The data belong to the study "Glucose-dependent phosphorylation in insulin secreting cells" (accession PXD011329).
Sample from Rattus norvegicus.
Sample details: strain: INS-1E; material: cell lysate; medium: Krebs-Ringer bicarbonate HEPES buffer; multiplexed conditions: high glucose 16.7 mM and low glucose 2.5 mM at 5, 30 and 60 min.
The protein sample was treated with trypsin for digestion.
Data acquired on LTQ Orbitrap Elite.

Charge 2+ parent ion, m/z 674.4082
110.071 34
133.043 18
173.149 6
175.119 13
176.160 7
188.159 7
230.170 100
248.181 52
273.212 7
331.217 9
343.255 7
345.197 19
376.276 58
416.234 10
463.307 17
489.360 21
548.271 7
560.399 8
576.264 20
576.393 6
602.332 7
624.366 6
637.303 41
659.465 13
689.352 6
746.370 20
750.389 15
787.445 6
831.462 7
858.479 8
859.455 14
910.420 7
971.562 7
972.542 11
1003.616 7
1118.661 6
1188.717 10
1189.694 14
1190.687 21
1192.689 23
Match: [TMT6plex]-DAC[Carbamidomethyl]LGIIK[TMT6plex] [high]
Modifications: a TMT 6/10/11-plex tag on the N-terminus, carbamidomethylation on C3 and a TMT 6/10/11-plex tag on K8
Calculated monoisotopic mass: 1346.7998 Da
Error: +1.6 ppm
Explained intensity: 49%
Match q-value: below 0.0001
Precursor neutral mass: 1346.802 Da
Fragment assignments: 376.28: y(1); 489.36: y(2); 659.47: y(4); 1003.62: y(7); 345.20: b(1); 416.23: b(2); 576.26: b(3); 689.35: b(4); 746.37: b(5); 859.46: b(6); 972.54: b(7); 548.27: a(3); 831.46: a(6); 133.04: C(cam) immonium; 230.17: whole tag